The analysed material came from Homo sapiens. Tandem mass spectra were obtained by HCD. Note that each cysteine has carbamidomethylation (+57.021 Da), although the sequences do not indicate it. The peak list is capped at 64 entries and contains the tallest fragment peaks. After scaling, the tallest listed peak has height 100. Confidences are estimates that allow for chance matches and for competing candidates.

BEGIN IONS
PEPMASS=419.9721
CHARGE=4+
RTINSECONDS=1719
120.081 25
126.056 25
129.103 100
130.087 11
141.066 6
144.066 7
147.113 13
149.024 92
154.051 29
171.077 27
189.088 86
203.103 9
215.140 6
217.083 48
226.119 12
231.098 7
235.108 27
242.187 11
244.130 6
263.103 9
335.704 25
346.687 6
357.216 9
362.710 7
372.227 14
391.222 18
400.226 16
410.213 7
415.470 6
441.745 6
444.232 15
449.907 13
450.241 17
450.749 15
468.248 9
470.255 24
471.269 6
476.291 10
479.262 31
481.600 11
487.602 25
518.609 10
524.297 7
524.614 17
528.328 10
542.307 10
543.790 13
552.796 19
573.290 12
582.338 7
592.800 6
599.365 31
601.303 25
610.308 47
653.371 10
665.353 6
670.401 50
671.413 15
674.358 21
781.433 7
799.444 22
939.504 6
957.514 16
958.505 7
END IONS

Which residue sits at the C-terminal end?
That is lysine (K).

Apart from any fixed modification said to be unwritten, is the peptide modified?
Nope.

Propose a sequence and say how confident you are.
{"SELKDFGTEAARPQK": "high, 99%"}

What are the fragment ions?
120.081 is imm F; 129.103 is y1-H2O; 130.087 is y1-NH3; 147.113 is y1; 189.088 is a2; 203.103 is int(TE-CO); 217.083 is b2; 226.119 is int(PQ); 231.098 is int(TE); 235.108 is int(DF-CO); 242.187 is int(LK); 244.130 is int(KD); 263.103 is int(DF); 335.704 is y6(2+); 357.216 is int(LKD); 372.227 is y3; 391.222 is y7-H2O(2+); 400.226 is y7(2+); 415.470 is prec-H2O(4+); 441.745 is y8-H2O(2+); 449.907 is y12(3+); 450.241 is y12(3+)+i; 450.749 is y8(2+); 470.255 is y9-H2O(2+); 479.262 is y9(2+); 487.602 is y13(3+); 528.328 is y4; 543.790 is y10-H2O(2+); 552.796 is y10(2+); 573.290 is b5; 582.338 is y5-NH3; 599.365 is y5; 601.303 is y11-H2O(2+); 610.308 is y11(2+); 653.371 is y6-NH3; 665.353 is y12-H2O(2+); 670.401 is y6; 674.358 is y12(2+); 781.433 is y7-H2O; 799.444 is y7; 939.504 is y9-H2O; 957.514 is y9